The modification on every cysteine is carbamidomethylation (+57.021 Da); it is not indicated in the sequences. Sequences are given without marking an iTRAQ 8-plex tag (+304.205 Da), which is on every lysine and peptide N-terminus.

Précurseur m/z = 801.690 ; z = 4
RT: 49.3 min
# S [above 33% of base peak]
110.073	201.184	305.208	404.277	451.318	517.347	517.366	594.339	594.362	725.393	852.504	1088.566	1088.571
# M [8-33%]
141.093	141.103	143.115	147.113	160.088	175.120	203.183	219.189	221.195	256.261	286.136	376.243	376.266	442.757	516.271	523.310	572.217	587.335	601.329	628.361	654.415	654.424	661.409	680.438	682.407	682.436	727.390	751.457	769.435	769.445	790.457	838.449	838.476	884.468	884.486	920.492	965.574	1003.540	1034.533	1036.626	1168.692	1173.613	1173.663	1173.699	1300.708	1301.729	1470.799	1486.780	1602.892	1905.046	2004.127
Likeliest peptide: VIHDNFGIVEGLMTTVHAITATQK
Assignment confidence: 0.90
Alternatives: none
Modifications: only the fixed ones
Calculated mass: 3202.7634 Da
Backbone bonds with an ion: 13 of 23
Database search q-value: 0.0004
Observed mass: 3202.731 Da
Stretches of unproven order: N5-I8, E10-V16, T22-Q23
Assignments:
- immonium H, 110.073
- b1, 404.277
- y1, 451.318
- b2, 517.366
- y9-NH3++, 628.361
- b3, 654.424
- y3, 680.438
- y4, 751.457
- b4, 769.445
- y5, 852.504
- y6, 965.574
- y7, 1036.626
- y8, 1173.699
- y15, 1905.046
- y16, 2004.127

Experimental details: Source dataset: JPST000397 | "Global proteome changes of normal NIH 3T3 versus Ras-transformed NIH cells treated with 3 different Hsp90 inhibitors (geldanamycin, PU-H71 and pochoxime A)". Organism: Mus musculus. Sample conditions: material: cultured fibroblast cells; time: 24 h treatment; medium: DMEM with 10% fetal bovine serum; mixed in run: normal NIH-3T3 and Ras-transformed NIH-3T3 cells treated with vehicle (DMSO), geldanamycin, PU-H71 or pochoxime A. Digestion was done with trypsin. What were the spectra measured on? TripleTOF 5600.